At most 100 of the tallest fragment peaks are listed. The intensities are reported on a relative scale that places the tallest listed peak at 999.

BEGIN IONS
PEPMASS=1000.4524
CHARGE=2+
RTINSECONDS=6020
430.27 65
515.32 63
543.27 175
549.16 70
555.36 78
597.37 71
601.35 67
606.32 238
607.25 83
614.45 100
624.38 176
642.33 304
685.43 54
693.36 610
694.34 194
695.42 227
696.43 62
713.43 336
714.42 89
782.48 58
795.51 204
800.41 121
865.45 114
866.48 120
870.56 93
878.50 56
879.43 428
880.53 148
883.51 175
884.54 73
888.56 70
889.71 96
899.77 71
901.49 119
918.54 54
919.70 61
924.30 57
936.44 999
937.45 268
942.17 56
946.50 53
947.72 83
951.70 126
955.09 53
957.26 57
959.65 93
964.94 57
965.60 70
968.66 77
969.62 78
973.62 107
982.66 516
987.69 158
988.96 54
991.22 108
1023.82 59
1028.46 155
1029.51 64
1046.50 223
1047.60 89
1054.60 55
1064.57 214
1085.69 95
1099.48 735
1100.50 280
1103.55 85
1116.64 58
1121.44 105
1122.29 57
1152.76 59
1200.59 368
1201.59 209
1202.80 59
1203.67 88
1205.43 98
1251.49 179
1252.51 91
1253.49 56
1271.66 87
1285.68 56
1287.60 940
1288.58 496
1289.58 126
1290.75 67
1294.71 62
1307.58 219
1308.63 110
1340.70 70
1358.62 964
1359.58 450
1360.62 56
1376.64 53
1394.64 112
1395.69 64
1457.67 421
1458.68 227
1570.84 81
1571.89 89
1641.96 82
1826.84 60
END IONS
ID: SPC(pam)ALVASTYGWSGNMER (likely, 70%) / anything else (long shot, 30%)
Observed mass: 1998.890 Da
Peaks accounted for: 549.16 is y4+, 606.32 is y5+, 693.36 is y6+, 879.43 is y7+, 936.44 is y8+, 1099.48 is y9+, 1200.59 is y10+, 1287.60 is y11+, 1358.62 is y12+, 1457.67 is y13+, 1570.84 is y14+, 1641.96 is y15+, 430.27 is b4+, 543.27 is b5+, 642.33 is b6+, 713.43 is b7+, 800.41 is b8+, 901.49 is b9+, 1064.57 is b10+, 1121.44 is b11+, 1307.58 is b12+, 1394.64 is b13+, 918.54 is y8-H2O+, 1340.70 is y12-H2O+, 624.38 is b6-H2O+, 695.42 is b7-H2O+, 782.48 is b8-H2O+, 883.51 is b9-H2O+, 1046.50 is b10-H2O+, 1103.55 is b11-H2O+, 1376.64 is b13-H2O+, 515.32 is a5+, 614.45 is a6+, 685.43 is a7+, 607.25 is y5+ M+1, 694.34 is y6+ M+1, 714.42 is b7+ M+1, 880.53 is y7+ M+1, 884.54 is b9-H2O+ M+1, 937.45 is y8+ M+1, 1047.60 is b10-H2O+ M+1, 1100.50 is y9+ M+1, 1122.29 is b11+ M+1, 1201.59 is y10+ M+1, 1288.58 is y11+ M+1, 1308.63 is b12+ M+1, 1359.58 is y12+ M+1, 1395.69 is b13+ M+1, 1458.68 is y13+ M+1, 1571.89 is y14+ M+1

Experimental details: Species sampled: Magallana gigas. Recorded for this sample: material: gill mitochondria; extract: phosphoprotein-enriched mitochondrial proteins. Enzymatic digestion was performed using trypsin. Fragmented using CID. Fragments were measured at unit resolution, so match them within 0.5 m/z.